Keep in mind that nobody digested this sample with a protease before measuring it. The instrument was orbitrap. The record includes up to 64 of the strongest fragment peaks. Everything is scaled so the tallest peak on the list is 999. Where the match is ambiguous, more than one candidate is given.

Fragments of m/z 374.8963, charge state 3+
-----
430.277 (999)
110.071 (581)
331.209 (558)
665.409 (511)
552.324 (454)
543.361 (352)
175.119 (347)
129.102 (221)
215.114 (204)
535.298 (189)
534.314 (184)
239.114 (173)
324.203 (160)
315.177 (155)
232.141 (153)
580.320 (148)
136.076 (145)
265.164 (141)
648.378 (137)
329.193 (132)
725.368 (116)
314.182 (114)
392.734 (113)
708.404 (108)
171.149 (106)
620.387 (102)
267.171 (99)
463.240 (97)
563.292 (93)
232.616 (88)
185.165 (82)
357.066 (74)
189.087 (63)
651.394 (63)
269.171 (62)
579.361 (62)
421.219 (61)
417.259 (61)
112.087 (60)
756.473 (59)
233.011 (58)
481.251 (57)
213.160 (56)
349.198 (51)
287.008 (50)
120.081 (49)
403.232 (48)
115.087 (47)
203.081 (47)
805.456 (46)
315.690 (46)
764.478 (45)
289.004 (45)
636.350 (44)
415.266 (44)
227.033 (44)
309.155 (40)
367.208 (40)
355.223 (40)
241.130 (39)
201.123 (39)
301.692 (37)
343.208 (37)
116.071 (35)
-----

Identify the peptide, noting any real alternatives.
HTKNVLVVGR
Est. probability: 0.99

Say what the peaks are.
y_1 at 175.119, y_2 at 232.141, y_3 at 331.209, y_4 at 430.277, y_5 at 543.361, y_7 at 756.473, b_2 at 239.114, b_3 at 367.208, b_4 at 481.251, b_4 2+ at 241.130, b_5 at 580.320, y_2-NH3 at 215.114, y_3-NH3 at 314.182, b_3-H2O at 349.198, b_4-H2O at 463.240, b_4-NH3 2+ at 232.616, b_5-NH3 at 563.292, a_5 at 552.324, internal VL-CO at 185.165, internal VL at 213.160, immonium H at 110.071, immonium R-NH3 at 112.087